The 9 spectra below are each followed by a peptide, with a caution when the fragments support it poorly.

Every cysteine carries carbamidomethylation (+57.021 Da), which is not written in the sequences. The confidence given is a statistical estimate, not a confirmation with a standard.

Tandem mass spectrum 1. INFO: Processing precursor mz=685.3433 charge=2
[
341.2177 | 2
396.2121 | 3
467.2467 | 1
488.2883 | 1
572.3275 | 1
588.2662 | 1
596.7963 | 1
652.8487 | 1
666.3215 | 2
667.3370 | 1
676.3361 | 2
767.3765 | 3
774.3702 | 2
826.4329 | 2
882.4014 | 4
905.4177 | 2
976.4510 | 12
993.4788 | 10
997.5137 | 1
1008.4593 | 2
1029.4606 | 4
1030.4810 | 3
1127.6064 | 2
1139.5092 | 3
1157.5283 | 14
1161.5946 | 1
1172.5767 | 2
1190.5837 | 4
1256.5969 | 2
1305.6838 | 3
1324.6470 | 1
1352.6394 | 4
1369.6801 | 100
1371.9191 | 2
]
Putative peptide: LVQFDTSM[+15.9949]K[+72.0211]GR
Estimated confidence: 90%
Neutral mass: 1368.672 Da
Marked peaks: b3 at 341.2177; b4 at 488.2883; y5 at 666.3215; precursor-18^2 at 676.3361; y6 at 767.3765; b7-17 at 774.3702; y7 at 882.4014; y8 at 1029.4606; y9-18 at 1139.5092; y9 at 1157.5283; y10 at 1256.5969; precursor at 1369.6801

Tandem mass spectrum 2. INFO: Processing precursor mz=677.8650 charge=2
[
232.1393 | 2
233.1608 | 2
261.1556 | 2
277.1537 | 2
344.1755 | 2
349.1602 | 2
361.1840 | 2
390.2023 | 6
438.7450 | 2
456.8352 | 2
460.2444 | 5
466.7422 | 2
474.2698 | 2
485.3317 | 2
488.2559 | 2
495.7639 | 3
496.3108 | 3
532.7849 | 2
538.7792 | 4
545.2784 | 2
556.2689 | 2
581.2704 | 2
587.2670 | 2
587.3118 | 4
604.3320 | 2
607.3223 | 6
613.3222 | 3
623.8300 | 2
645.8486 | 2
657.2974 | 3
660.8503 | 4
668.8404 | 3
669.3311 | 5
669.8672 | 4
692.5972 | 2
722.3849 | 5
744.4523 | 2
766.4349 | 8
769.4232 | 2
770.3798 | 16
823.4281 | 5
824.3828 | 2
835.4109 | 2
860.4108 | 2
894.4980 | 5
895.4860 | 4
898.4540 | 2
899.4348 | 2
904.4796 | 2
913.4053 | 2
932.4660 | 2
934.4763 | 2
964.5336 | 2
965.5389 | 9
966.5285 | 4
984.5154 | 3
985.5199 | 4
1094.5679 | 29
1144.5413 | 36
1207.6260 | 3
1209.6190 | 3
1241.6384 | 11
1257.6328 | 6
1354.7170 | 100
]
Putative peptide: LFEAQEK[+86.0368]LYK
Estimated confidence: 80%
Next best: LFEAQEKLYK[+86.0368], probability 10%
Same sequence; the site is what is uncertain.
Neutral mass: 1353.715 Da
Marked peaks, taking the likeliest candidate: a2 at 233.1608; b2 at 261.1556; b3 at 390.2023; y6-18^2 at 438.7450; b7^2 at 466.7422; y7-18^2 at 474.2698; y8-18^2 at 538.7792; y5 at 766.4349; y6 at 894.4980; a7 at 904.4796; b7 at 932.4660; y7 at 965.5389; y8 at 1094.5679; y9 at 1241.6384; precursor at 1354.7170

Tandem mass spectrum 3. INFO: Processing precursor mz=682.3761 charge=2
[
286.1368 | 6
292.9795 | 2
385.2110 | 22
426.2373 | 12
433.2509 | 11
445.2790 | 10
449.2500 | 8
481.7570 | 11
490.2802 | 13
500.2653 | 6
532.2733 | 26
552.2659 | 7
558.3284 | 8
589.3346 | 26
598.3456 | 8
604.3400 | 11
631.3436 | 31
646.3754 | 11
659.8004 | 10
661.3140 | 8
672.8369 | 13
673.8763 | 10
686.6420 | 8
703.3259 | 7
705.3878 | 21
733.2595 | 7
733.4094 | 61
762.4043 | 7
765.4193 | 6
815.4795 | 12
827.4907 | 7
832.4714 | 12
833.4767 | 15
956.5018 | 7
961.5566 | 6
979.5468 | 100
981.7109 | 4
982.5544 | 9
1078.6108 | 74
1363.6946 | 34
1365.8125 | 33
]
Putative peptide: GEVVFVSK[+86.0368]DVAK
Estimated confidence: 75%
Next best: GEVVFVSKDVAK[+86.0368], probability 15%
Same sequence; the site is what is uncertain.
Neutral mass: 1362.738 Da
Marked peaks, taking the likeliest candidate: b3 at 286.1368; b4 at 385.2110; internal VVFV at 445.2790; y8-17^2 at 481.7570; y8^2 at 490.2802; b5 at 532.2733; y10^2 at 589.3346; b6 at 631.3436; y5 at 646.3754; precursor-17^2 at 673.8763; y6 at 733.4094; y7 at 832.4714; y8 at 979.5468; y9 at 1078.6108

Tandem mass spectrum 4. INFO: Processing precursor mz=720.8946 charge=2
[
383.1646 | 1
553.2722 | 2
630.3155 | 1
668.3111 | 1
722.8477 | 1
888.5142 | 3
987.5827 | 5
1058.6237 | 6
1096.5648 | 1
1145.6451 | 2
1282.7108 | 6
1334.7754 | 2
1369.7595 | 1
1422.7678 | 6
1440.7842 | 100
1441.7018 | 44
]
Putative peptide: ASHSAVDITK[+86.0368]VAR
Estimated confidence: 85%
Neutral mass: 1439.775 Da
Marked peaks: b4 at 383.1646; b6 at 553.2722; b7 at 668.3111; y7 at 888.5142; y8 at 987.5827; y9 at 1058.6237; b10 at 1096.5648; y10 at 1145.6451; y11 at 1282.7108; y12 at 1369.7595; precursor at 1440.7842

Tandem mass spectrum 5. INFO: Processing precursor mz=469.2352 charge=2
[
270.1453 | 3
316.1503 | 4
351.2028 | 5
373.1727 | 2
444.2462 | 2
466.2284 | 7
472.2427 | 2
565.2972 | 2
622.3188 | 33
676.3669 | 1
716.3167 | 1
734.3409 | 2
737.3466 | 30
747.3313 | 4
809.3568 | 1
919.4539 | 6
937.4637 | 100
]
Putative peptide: K[+72.0211]DGVDFGK
Estimated confidence: 90%
Neutral mass: 936.456 Da
Marked peaks: b2 at 316.1503; y3 at 351.2028; b3 at 373.1727; a4 at 444.2462; y4 at 466.2284; b4 at 472.2427; y5 at 565.2972; y6 at 622.3188; b6-18 at 716.3167; b6 at 734.3409; y7 at 737.3466; precursor at 937.4637

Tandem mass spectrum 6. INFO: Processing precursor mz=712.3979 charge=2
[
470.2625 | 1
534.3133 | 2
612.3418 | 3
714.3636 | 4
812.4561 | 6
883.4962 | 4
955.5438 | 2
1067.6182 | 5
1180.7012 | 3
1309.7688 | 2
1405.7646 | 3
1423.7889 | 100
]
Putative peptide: DQLLAAK[+72.0211]HIQSK
Estimated confidence: 85%
Neutral mass: 1422.781 Da
Marked peaks: b4 at 470.2625; y9^2 at 534.3133; b6 at 612.3418; b7 at 812.4561; y7 at 883.4962; y9 at 1067.6182; y10 at 1180.7012; precursor at 1423.7889

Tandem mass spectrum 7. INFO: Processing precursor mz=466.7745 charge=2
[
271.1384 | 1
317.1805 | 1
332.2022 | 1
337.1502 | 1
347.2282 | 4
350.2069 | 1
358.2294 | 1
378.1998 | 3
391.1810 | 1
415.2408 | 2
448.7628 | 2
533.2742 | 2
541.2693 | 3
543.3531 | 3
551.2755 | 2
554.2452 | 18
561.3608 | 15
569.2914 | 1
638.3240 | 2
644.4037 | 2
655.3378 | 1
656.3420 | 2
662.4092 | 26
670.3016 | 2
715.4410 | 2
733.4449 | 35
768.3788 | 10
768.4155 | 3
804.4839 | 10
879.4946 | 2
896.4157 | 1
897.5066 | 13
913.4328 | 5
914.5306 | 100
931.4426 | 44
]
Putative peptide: QAATK[+86.0368]SLK
Estimated confidence: 90%
Neutral mass: 931.534 Da
Marked peaks: b3 at 271.1384; y3 at 347.2282; y4-18 at 543.3531; y4 at 561.3608; b5-17 at 569.2914; y5-18 at 644.4037; b6-18 at 655.3378; y5 at 662.4092; y6-18 at 715.4410; y6 at 733.4449; y7 at 804.4839

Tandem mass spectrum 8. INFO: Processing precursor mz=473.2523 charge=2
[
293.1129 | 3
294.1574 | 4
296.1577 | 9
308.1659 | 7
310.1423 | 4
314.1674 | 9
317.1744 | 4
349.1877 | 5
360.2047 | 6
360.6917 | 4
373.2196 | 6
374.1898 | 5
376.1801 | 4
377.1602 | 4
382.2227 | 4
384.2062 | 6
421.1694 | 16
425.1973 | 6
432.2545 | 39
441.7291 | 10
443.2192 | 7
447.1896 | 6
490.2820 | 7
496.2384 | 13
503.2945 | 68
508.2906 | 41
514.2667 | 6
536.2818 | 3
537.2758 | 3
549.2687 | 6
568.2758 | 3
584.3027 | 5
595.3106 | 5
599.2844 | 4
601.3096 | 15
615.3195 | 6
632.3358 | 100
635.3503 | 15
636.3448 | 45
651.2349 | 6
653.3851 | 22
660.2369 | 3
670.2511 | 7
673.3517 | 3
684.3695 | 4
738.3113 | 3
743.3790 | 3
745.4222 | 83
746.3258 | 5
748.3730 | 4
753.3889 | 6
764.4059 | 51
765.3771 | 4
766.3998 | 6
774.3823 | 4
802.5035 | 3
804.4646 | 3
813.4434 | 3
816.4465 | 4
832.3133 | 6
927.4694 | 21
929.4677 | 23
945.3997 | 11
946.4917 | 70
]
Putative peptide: EALEAKER
Estimated confidence: 65%
Neutral mass: 944.490 Da
Marked peaks: b3-18 at 296.1577; b3 at 314.1674; y6^2 at 373.2196; b4-18 at 425.1973; y3 at 432.2545; b4 at 443.2192; b5-18 at 496.2384; y4 at 503.2945; y5-17 at 615.3195; y5 at 632.3358; y6 at 745.4222; b7-18 at 753.3889; y7 at 816.4465

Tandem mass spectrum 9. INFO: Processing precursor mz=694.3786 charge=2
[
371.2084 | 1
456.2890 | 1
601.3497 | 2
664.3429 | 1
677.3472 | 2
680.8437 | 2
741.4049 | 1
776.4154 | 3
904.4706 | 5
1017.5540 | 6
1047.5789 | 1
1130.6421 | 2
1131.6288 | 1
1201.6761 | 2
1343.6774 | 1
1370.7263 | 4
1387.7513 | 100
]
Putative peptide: WALLQEQK[+86.0368]SAK
Estimated confidence: 70%
Next best: WALLQEQKSAK[+86.0368], probability 10%
Same sequence; the site is what is uncertain.
Neutral mass: 1386.743 Da
Marked peaks, taking the likeliest candidate: b3 at 371.2084; y10^2 at 601.3497; b6 at 741.4049; y6 at 776.4154; y7 at 904.4706; y8 at 1017.5540; y9 at 1130.6421; y10 at 1201.6761; precursor at 1387.7513

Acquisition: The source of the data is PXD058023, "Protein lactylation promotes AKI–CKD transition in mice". Species sampled: Mus musculus. Proteins were cut into peptides with trypsin. The measurements were made on timsTOF Pro. These are deconvoluted peaks, so an ion of higher charge, the precursor included, can appear at its 1+ m/z.